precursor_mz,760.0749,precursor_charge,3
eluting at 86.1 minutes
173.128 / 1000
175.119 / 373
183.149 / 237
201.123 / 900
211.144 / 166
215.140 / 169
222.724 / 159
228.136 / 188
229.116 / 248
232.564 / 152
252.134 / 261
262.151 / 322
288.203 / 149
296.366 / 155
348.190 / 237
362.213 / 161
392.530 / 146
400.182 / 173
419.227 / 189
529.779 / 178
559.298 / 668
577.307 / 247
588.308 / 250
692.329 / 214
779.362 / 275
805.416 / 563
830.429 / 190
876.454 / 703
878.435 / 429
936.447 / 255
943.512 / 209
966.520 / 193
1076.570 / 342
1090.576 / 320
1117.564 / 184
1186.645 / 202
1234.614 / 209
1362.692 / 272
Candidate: TVFAPLSSLGASASLALDW[+15.9949]LSR
How sure: moderate
Labelled peaks: 173.128 -> a2; 175.119 -> y1; 183.149 -> internal PL-CO; 201.123 -> b2; 211.144 -> internal PL; 229.116 -> internal LD; 262.151 -> y2; 348.190 -> b3; 419.227 -> b4; 529.779 -> y9-H2O^2; 559.298 -> y4-H2O; 577.307 -> y4; 692.329 -> y5; 805.416 -> y6; 876.454 -> y7; 1076.570 -> y9; 1362.692 -> y13

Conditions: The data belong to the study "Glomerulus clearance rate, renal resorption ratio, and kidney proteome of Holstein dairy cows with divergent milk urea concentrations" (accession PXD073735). Derived from Bos taurus. Experimental condition: strain: German Holstein; material: kidney cortex and medulla; medium: total mixed ration, 15% crude protein. Digestion: trypsin. The mass spectrometer was Q Exactive HF.